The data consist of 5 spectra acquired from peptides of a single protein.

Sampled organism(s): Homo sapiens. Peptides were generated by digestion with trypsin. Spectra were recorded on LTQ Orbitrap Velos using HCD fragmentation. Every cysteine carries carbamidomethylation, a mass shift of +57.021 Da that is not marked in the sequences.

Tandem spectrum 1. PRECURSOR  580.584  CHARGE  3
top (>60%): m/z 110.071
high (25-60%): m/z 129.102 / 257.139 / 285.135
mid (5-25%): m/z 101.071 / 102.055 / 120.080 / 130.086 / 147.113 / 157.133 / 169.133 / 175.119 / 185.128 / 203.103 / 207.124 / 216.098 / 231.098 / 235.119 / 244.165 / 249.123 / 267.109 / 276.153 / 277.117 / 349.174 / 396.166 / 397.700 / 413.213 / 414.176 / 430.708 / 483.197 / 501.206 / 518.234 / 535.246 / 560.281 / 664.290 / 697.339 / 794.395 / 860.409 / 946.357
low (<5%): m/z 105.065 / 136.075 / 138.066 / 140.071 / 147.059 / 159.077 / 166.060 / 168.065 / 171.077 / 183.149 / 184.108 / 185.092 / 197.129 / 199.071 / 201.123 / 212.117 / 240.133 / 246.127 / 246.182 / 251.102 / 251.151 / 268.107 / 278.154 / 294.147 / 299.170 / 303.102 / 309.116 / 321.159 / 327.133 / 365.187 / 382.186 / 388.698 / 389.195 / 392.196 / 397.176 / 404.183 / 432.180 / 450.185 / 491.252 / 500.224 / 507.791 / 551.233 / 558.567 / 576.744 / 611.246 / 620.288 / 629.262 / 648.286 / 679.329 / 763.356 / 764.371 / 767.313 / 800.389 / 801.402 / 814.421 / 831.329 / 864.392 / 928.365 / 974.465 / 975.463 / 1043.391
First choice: HFESQSDDPHFHEK
Confidence in the match: secure, 99%
Annotation:
101.071 → immonium Q
102.055 → immonium E
110.071 → immonium H
120.080 → immonium F
129.102 → y1-H2O
130.086 → y1-NH3
147.113 → y1
207.124 → int. PH-CO
216.098 → int. SQ
235.119 → int. PH
249.123 → int. FE-CO
257.139 → a2
267.109 → int. HE
276.153 → y2
277.117 → int. FE
285.135 → b2
349.174 → y5++
382.186 → int. PHF
388.698 → y6-H2O++
396.166 → b3-H2O
397.700 → y6++
413.213 → y3
414.176 → b3
483.197 → b4-H2O
501.206 → b4
551.233 → int. HFHE
560.281 → y4
611.246 → b5-H2O
629.262 → b5
648.286 → int. PHFHE
679.329 → y5-H2O
697.339 → y5
794.395 → y6
831.329 → b7
946.357 → b8
1043.391 → b9

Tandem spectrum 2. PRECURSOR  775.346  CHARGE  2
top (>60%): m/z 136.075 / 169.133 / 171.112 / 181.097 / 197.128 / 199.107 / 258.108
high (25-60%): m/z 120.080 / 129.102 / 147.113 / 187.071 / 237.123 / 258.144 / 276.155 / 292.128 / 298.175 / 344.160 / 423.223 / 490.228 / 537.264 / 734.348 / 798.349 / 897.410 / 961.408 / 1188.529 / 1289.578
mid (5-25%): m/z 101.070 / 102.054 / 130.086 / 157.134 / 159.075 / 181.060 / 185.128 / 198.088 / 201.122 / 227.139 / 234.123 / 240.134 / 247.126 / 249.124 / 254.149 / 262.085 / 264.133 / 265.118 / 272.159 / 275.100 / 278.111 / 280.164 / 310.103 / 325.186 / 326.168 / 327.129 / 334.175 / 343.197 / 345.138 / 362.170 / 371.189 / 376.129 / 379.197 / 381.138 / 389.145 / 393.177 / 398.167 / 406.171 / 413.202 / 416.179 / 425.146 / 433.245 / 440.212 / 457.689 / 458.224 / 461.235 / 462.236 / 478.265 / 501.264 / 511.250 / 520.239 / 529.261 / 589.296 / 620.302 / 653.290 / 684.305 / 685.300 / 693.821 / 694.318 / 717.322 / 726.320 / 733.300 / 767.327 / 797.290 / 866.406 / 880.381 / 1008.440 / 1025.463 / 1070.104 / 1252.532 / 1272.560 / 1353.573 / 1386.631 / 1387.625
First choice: VPTYQYNM[Oxidation]NFEK
Confidence in the match: probable, 90%
Annotation:
101.070 → immonium Q
102.054 → immonium E
120.080 → immonium F
129.102 → y1-H2O
130.086 → y1-NH3
136.075 → immonium Y
147.113 → y1
169.133 → a2
197.128 → b2
258.144 → y2-H2O
276.155 → y2
280.164 → b3-H2O
298.175 → b3
344.160 → int. PTY-H2O
362.170 → int. PTY
376.129 → int. NM[Oxidation]N
393.177 → int. TYQ
406.171 → int. QYN
423.223 → y3
425.146 → int. YNM[Oxidation]
433.245 → a4
461.235 → b4
490.228 → int. PTYQ
520.239 → y4-NH3
537.264 → y4
589.296 → b5
620.302 → y5-CH4SO
653.290 → int. PTYQY
684.305 → y5
734.348 → b6-H2O
798.349 → y6
866.406 → b7
897.410 → y7-CH4SO
961.408 → y7
1025.463 → y8-CH4SO
1188.529 → y9-CH4SO
1252.532 → y9
1289.578 → y10-CH4SO
1353.573 → y10
1386.631 → y11-CH4SO
1387.625 → y11-CH4SO isotope

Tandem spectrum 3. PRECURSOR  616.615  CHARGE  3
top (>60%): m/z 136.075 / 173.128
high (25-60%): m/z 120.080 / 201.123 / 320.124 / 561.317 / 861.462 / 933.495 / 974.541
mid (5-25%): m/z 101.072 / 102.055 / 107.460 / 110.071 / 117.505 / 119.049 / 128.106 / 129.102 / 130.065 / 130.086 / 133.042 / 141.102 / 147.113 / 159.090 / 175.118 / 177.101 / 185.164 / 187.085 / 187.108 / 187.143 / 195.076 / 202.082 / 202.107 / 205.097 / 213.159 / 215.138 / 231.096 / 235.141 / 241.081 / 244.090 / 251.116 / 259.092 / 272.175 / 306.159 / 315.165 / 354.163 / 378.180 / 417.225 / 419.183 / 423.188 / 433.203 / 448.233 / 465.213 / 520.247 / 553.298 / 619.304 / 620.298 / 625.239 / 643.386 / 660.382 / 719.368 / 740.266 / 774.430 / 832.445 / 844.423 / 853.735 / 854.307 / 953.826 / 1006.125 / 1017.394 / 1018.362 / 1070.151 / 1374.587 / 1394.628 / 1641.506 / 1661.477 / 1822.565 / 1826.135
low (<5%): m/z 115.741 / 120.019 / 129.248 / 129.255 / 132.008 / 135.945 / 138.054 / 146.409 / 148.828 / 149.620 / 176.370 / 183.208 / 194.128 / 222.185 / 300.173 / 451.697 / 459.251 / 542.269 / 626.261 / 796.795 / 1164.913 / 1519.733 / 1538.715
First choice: SLGFDVIVYNDCSCAK
Confidence in the match: secure, 99%
Annotation:
120.080 → immonium F
129.102 → y1-H2O
130.086 → y1-NH3
133.042 → immonium C(cam)
136.075 → immonium Y
147.113 → y1
173.128 → a2
201.123 → b2
320.124 → int. GFD
378.180 → y3
465.213 → y4
520.247 → b5
619.304 → b6
625.239 → y5
740.266 → y6
854.307 → y7
1017.394 → y8

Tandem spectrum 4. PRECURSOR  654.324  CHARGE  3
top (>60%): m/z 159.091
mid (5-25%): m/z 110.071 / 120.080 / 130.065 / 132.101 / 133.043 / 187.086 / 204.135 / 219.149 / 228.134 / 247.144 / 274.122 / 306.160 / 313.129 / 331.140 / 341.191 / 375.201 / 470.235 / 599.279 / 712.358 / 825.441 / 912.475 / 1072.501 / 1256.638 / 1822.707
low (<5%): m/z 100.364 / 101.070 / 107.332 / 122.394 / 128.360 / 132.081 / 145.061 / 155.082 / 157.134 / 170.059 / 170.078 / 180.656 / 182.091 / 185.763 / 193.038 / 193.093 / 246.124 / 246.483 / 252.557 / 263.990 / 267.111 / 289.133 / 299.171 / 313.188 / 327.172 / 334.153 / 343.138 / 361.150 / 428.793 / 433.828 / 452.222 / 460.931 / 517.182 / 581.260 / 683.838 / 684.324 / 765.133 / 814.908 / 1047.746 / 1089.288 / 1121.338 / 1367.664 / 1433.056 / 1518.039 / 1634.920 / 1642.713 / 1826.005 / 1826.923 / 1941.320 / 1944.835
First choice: GSWFVQALCSILEEHGK
Confidence in the match: secure, 99%
Annotation:
101.070 → immonium Q
110.071 → immonium H
120.080 → immonium F
133.043 → immonium C(cam)
145.061 → b2
159.091 → immonium W
204.135 → y2
219.149 → int. FV-CO
228.134 → int. VQ
246.124 → int. LC-CO
247.144 → int. FV
274.122 → int. LC
299.171 → int. VQA
306.160 → int. WF-CO
313.129 → b3-H2O
313.188 → int. QAL
331.140 → b3
334.153 → int. WF
341.191 → y3
375.201 → int. FVQ
452.222 → y4-H2O
470.235 → y4
581.260 → y5-H2O
599.279 → y5
683.838 → y12-H2O++
684.324 → y12-NH3++
712.358 → y6
825.441 → y7
912.475 → y8
1072.501 → y9
1256.638 → y11
1367.664 → y12-NH3

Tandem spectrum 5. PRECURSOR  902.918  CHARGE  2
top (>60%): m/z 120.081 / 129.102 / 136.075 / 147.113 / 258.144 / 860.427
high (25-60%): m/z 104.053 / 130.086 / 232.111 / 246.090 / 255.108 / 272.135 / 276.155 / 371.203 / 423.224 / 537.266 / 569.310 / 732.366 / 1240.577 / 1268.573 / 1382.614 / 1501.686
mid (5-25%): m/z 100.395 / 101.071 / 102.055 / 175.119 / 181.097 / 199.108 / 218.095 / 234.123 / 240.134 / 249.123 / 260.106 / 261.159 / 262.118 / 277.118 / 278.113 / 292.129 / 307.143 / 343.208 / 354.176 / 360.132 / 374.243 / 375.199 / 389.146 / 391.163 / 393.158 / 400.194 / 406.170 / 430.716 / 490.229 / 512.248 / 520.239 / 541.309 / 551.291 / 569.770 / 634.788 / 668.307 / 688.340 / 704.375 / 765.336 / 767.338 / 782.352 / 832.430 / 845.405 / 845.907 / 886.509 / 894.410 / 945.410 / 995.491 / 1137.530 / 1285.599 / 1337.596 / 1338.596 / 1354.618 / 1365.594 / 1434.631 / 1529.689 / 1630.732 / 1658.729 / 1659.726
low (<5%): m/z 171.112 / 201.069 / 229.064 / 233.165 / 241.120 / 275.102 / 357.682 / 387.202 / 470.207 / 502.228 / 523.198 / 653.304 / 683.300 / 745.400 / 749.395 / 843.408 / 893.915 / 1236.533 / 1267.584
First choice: DRVPTYQYNMNFEK
Confidence in the match: secure, 99%
Annotation:
101.071 → immonium Q
102.055 → immonium E
104.053 → immonium M
120.081 → immonium F
129.102 → y1-H2O
130.086 → y1-NH3
136.075 → immonium Y
147.113 → y1
171.112 → int. PT-CO
181.097 → int. PT-H2O
199.108 → int. PT
218.095 → int. NM-CO
234.123 → int. NF-CO
246.090 → int. NM
249.123 → int. FE-CO
255.108 → b2-NH3
258.144 → y2-H2O
262.118 → int. NF
272.135 → b2
276.155 → y2
277.118 → int. FE
278.113 → int. YN
292.129 → int. YQ
343.208 → a3
354.176 → b3-NH3
360.132 → int. NMN
371.203 → b3
391.163 → int. NFE
393.158 → int. MNF
406.170 → int. QYN
423.224 → y3
430.716 → b7++
490.229 → int. PTYQ
512.248 → b8++
520.239 → y4-NH3
523.198 → int. YNMN
537.266 → y4
551.291 → b5-H2O
634.788 → b10++
668.307 → y5
683.300 → b11-NH3++
704.375 → a6
732.366 → b6
767.338 → int. PTYQYN
782.352 → y6
832.430 → a7
845.405 → y13++
845.907 → y13++ isotope
860.427 → b7
893.915 → prec-H2O++
894.410 → prec-NH3++
945.410 → y7
1137.530 → b9
1236.533 → y9
1240.577 → a10
1268.573 → b10
1354.618 → a11
1365.594 → b11-NH3
1382.614 → b11
1434.631 → y11
1501.686 → a12
1529.689 → b12
1630.732 → a13
1658.729 → b13
1659.726 → b13 isotope

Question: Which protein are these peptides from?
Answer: Caspase-7 (CASP7, P55210).

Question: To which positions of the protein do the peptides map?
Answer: DRVPTYQYNMNFEK (53-66), VPTYQYNMNFEK (55-66), SLGFDVIVYNDCSCAK (103-118), GSWFVQALCSILEEHGK (238-254), HFESQSDDPHFHEK (272-285).

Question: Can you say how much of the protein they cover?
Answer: A total of 61 of 303 residues (20%).